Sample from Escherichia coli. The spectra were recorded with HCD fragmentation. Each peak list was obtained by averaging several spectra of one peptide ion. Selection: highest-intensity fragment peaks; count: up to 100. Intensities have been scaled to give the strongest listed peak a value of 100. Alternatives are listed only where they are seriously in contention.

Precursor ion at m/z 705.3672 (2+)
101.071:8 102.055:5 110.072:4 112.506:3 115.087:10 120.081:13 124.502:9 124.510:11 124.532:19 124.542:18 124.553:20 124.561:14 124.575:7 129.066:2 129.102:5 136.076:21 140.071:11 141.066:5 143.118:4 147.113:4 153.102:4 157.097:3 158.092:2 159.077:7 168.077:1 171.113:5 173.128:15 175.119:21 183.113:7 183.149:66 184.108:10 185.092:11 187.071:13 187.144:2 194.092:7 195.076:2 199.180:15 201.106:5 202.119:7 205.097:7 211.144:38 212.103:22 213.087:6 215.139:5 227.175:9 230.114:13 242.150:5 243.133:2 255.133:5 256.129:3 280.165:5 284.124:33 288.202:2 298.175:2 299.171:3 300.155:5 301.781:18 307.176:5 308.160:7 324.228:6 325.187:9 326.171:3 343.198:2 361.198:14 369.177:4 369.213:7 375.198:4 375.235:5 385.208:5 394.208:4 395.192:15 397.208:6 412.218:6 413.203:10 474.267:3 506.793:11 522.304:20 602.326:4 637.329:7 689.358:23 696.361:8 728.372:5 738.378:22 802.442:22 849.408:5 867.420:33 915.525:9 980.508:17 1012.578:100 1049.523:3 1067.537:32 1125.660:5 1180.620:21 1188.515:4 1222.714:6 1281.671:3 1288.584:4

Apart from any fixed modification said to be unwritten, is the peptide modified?
No, there is none to report.

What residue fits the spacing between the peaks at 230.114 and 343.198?
Gap 113.084: leucine or isoleucine (L/I), residue mass 113.084.

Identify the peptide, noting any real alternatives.
QTLSLETDFSLR (0.99)

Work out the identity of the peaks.
175.12 = y1; 288.20 = y2; 375.24 = y3; 522.30 = y4; 637.33 = y5; 738.38 = y6; 867.42 = y7; 980.51 = y8; 1067.54 = y9; 1180.62 = y10; 1281.67 = y11; 230.11 = b2; 343.20 = b3; 158.09 = y1-NH3; 849.41 = y7-H2O; 1049.52 = y9-H2O; 212.10 = b2-H2O; 213.09 = b2-NH3; 325.19 = b3-H2O; 326.17 = b3-NH3; 412.22 = b4-H2O; 413.20 = b4-NH3; 101.07 = a1; 202.12 = a2; 696.36 = parent-H2O++; 102.06 = immonium E; 120.08 = immonium F

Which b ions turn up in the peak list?
b2 and b3.

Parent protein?
Flavin prenyltransferase UbiX (ubiX, P0AG03), residues 42 to 53.

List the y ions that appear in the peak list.
y1, y2, y3, y4, y5, y6, y7, y8, y9, y10 and y11.

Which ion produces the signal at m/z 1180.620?
The signal at m/z 1180.620 corresponds to y10, namely the last 10 residues (LSLETDFSLR), charge 1+.